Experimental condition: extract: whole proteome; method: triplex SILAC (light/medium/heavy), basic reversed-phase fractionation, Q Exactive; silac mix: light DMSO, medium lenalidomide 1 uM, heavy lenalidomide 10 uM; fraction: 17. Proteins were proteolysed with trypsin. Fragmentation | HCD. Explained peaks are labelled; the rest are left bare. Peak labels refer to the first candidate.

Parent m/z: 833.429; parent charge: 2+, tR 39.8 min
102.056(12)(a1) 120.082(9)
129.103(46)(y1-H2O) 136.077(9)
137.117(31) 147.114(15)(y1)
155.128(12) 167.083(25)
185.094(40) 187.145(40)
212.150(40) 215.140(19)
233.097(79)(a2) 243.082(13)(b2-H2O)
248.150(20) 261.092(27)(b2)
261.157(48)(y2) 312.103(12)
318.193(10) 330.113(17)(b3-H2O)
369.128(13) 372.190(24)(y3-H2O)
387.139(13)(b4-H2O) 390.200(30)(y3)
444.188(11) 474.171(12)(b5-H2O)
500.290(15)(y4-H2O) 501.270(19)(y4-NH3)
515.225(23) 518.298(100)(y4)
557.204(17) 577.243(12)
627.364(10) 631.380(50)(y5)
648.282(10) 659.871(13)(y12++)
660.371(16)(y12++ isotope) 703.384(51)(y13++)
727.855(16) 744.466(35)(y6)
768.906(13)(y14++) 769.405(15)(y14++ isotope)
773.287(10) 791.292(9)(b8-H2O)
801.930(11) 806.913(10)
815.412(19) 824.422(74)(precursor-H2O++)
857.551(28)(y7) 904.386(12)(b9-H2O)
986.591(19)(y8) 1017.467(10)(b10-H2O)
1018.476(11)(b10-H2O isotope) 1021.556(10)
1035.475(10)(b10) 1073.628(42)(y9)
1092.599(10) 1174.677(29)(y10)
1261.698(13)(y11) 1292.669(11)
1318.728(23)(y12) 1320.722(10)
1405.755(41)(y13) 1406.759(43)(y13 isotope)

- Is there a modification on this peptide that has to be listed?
  Nope.

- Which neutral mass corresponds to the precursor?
  1664.843 Da, the result of (m/z minus 1.00728) times 2.

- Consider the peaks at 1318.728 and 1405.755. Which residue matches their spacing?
  Gap of 87.027 observed, consistent with residue mass 87.032 for serine (S).

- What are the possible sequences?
  EMSGSTSELLIKENK
Certainty: 0.99